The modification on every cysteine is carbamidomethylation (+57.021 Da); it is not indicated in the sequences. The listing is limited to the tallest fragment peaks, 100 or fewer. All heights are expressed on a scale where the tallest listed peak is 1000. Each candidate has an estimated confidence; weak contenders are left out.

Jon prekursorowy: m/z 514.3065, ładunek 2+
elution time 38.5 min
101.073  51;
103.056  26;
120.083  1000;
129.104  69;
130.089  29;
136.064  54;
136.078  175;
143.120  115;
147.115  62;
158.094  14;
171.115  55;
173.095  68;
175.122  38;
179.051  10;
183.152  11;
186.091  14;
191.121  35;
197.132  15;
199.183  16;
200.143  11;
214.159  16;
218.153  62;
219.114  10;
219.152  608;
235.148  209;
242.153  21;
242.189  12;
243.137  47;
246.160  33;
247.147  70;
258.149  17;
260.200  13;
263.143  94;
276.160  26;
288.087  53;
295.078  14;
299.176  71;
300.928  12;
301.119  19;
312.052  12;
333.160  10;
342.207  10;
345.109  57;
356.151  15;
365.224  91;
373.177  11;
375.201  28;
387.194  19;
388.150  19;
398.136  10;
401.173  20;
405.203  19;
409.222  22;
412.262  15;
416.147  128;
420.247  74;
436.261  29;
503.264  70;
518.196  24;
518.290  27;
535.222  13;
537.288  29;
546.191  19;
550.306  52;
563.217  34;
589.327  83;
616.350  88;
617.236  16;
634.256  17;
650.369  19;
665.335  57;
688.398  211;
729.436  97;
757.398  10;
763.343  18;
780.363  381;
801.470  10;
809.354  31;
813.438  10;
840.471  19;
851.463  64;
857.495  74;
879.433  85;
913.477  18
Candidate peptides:
1) AVQLIQEAR | strong, 90%
Formula: C44H78N14O14; Calculated monoisotopic mass: 1026.5822 Da; Error: +15.8 ppm; Backbone bonds with an ion: 7 of 8; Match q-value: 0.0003; Taxon: Brochothrix thermosphacta; Order not fixed by the main ion series: A1-V2
Explained peaks:
m/z 101.073: immonium Q
m/z 143.120: a2+
m/z 158.094: y1-NH3+
m/z 171.115: b2+
m/z 175.122: y1+
m/z 246.160: y2+
m/z 299.176: b3+
m/z 365.224: y6++
m/z 375.201: y3+
m/z 412.262: b4+
m/z 420.247: y7-H2O++
m/z 503.264: y4+
m/z 616.350: y5+
m/z 729.436: y6+
m/z 840.471: y7-NH3+
m/z 857.495: y7+
Apparently also in the isolation window: FVDDNAFAK (2+, m/z 513.76): y1+ 147.115, y2+ 218.153, b2+ 247.147, y4+ 436.261, y5+ 550.306, y6+ 665.335, y7+ 780.363, b7+ 809.354, y8+ 879.433

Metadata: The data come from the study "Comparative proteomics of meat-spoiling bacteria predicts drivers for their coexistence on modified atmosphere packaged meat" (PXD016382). Conditions of this sample: material: bacterial cells; medium: meat simulation medium; time: exponential growth phase. The sample was digested using trypsin. Instrument: Q Exactive HF-X, HCD.